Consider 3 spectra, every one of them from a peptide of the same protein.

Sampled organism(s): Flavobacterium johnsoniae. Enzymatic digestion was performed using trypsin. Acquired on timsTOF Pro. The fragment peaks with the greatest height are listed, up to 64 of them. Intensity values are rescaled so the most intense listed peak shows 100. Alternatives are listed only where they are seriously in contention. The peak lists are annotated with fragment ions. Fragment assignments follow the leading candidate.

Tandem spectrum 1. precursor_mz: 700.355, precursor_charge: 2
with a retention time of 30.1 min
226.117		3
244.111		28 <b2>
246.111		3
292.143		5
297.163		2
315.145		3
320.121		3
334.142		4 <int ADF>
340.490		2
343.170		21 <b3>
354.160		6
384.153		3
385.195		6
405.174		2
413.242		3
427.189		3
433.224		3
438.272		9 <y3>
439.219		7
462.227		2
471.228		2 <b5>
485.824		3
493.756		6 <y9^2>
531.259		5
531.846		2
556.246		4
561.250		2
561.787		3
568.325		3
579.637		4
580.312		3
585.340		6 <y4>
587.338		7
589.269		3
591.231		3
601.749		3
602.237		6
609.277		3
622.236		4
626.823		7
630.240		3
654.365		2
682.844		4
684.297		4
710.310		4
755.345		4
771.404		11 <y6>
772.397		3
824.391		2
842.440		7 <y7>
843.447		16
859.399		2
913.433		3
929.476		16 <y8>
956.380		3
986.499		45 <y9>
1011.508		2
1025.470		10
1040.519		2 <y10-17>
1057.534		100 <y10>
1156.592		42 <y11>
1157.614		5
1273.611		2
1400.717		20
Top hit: GWVAGSAADFYKK
ID confidence: 99%

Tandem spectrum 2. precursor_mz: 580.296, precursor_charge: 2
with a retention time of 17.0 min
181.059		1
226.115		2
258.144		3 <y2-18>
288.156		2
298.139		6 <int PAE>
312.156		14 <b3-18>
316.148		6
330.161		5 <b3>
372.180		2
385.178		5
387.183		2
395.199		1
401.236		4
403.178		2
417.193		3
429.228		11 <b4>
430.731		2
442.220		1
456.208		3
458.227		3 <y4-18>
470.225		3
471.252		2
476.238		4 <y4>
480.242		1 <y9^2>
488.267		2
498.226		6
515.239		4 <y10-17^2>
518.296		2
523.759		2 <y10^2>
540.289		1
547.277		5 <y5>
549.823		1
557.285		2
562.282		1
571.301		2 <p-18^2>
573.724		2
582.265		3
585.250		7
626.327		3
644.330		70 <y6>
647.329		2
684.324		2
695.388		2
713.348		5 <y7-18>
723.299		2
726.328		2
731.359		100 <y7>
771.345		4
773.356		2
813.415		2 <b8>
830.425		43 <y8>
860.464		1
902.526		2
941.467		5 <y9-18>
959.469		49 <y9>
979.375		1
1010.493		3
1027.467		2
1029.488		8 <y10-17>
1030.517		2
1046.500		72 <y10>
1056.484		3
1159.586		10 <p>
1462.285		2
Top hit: ISEVSPAEAEK
ID confidence: 99%

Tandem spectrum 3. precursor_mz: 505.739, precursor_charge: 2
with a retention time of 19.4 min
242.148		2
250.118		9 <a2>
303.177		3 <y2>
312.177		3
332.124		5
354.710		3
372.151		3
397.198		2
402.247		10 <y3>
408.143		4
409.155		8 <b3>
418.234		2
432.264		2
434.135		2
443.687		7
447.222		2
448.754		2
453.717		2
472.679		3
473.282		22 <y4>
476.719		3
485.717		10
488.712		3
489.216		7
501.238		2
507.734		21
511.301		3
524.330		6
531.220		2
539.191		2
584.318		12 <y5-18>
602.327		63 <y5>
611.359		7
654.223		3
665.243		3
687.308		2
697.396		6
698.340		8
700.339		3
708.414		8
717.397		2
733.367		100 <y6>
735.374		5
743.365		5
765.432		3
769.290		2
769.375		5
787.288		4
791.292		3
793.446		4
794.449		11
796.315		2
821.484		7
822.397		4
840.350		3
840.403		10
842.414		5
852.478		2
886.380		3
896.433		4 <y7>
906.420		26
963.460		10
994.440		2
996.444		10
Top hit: NYMEAVQR
ID confidence: 99%

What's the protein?
Starch-binding associating with outer membrane (SAMN05444388_10230, A0A1M5IBU1).

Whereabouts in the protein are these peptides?
ISEVSPAEAEK (217-227), GWVAGSAADFYKK (372-384), NYMEAVQR (482-489).

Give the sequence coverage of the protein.
Covered: 32 of 505 residues = 6%.